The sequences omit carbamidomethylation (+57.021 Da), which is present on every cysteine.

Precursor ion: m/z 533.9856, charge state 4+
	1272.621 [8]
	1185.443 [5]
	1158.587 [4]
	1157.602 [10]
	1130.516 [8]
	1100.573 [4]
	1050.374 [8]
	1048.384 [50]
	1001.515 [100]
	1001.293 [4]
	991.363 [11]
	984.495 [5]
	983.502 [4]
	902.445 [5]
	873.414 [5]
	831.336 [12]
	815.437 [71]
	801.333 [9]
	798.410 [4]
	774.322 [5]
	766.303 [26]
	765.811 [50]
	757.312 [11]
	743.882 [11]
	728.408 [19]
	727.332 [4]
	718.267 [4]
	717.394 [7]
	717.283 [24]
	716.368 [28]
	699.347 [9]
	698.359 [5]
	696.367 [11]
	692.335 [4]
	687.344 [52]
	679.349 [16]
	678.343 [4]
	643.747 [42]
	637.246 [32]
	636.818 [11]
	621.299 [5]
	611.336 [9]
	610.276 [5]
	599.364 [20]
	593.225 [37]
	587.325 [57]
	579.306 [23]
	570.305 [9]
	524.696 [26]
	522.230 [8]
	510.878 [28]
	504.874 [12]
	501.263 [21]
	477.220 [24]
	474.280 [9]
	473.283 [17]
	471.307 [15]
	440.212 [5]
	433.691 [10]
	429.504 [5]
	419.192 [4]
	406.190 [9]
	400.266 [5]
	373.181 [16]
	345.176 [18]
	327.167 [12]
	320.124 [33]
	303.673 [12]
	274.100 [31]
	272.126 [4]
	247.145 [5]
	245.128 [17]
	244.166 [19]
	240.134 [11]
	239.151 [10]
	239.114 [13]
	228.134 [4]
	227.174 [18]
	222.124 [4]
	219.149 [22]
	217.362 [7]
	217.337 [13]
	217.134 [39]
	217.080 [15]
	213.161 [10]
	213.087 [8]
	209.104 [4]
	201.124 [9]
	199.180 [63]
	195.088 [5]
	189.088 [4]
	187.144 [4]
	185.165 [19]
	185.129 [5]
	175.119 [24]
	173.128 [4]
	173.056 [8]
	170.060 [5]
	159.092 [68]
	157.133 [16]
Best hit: GDFVIAPFTHGCGHCAACR
Reliability: 99%
Mass error: -0.3 ppm
Share of listed intensity explained: 27%
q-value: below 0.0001
From protein: Zinc-dependent alcohol dehydrogenase family protein (IGS65_009140, A0AAX1K303)
Position in protein: 79-97
Protein's organism: Streptococcus mutans
Labelled peaks: y9 1048.384; y13^2 765.811; y11^2 643.747; y10^2 593.225; b3 320.124; y5 637.246; y13^3 510.878; y9^2 524.696; y4 477.220; y1 175.119; y12^2 717.283; y4^2 239.114; y7 831.336; y8 991.363; y14^2 801.333; y3 406.190; b2 173.056; y11^3 429.504; y10 1185.443; y6 774.322; b4 419.192
Probably mixed in: ILTDGVWSEQARPK (3+), giving b2 227.174; y2 244.166; y3 400.266; y4 471.307; y5 599.364; y6 728.408; y7 815.437; y8 1001.515; y10 1157.602

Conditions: The origin of the sample is Streptococcus mutans serotype C. Sample details: material: cytoplasmic membrane; medium: Terleckyj defined medium; genotype: wild type. Cleaved with trypsin. The instrument in this experiment was Q Exactive HF.